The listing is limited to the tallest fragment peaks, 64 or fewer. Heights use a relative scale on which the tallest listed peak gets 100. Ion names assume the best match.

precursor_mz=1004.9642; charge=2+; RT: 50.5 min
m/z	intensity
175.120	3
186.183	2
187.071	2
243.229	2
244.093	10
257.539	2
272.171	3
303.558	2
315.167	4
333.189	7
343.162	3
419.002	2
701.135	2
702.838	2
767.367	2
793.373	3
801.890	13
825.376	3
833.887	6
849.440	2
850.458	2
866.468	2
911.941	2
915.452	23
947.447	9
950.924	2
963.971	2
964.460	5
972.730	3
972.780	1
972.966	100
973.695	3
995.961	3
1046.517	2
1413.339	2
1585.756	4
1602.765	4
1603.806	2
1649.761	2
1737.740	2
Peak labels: 175.12 y1, 272.17 y2, 866.47 y6, 833.89 y12 2+, 911.94 y14 2+, 947.45 y15 2+, 187.07 b2, 244.09 b3, 343.16 b4, 1737.74 b14, 849.44 y6-NH3, 1602.77 y12-CH4SO, 1649.76 y12-NH3, 801.89 y12-CH4SO 2+, 825.38 y12-NH3 2+, 915.45 y15-CH4SO 2+, 315.17 a4, 972.97 precursor-CH4SO 2+, 995.96 precursor-H2O 2+
Match: DAGVPTYM[Oxidation]YEFQYRPR
Assignment confidence: probable
Lower-ranked matches: none in contention
Mods: oxidation on M8; Formula: C91H129N23O27S; Calculated monoisotopic mass: 2007.9149 Da; Mass error: -0.5 ppm; Matched intensity: 79%; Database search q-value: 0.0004; Precursor neutral mass: 2007.914 Da; Order not shown by the fragments: P5-E10, F11-R14

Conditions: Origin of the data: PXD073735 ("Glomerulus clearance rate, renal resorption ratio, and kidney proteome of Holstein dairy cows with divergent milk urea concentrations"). Species sampled: Bos taurus. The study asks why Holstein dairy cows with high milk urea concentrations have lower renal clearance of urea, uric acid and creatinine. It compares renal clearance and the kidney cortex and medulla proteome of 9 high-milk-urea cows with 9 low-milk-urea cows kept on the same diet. The sample: strain: German Holstein; material: kidney cortex and medulla; medium: total mixed ration, 15% crude protein. The digesting enzyme was trypsin. The peptides were measured on Q Exactive HF.